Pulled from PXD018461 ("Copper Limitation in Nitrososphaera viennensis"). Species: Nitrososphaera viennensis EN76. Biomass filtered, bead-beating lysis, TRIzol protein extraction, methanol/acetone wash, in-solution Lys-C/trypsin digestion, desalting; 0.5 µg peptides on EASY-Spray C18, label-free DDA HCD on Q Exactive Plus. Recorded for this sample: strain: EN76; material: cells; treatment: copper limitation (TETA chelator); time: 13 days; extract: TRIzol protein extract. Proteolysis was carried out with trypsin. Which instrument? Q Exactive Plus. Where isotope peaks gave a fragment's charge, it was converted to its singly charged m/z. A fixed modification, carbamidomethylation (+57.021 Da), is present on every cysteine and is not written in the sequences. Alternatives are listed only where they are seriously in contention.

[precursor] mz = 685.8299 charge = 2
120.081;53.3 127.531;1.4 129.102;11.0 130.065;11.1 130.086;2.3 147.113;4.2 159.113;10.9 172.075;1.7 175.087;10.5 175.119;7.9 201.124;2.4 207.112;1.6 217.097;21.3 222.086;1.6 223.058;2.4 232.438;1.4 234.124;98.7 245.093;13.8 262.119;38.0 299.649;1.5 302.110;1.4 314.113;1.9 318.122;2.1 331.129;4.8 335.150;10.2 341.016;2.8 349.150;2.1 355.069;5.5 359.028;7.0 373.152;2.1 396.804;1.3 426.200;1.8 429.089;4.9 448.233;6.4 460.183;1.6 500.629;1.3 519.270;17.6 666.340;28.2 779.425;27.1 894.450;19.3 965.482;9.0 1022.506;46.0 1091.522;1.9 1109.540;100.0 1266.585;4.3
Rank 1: NFSGADLFALCR (99%)
Modifications: only the fixed ones; Chemical formula: C60H91N17O18S; Calculated monoisotopic mass: 1369.6449 Da; Intensity explained: 80%; Cleavages seen: 10 of 11; Precursor neutral mass: 1369.645 Da; Order not shown by the fragments: N1-F2
Assigned peaks: 175.12: y1; 335.15: y2; 448.23: y3; 519.27: y4; 666.34: y5; 779.43: y6; 894.45: y7; 965.48: y8; 1022.51: y9; 1109.54: y10; 262.12: b2; 349.15: b3; 318.12: y2-NH3; 1091.52: y10-H2O; 245.09: b2-NH3; 460.18: b5-NH3; 234.12: a2; 120.08: imm. F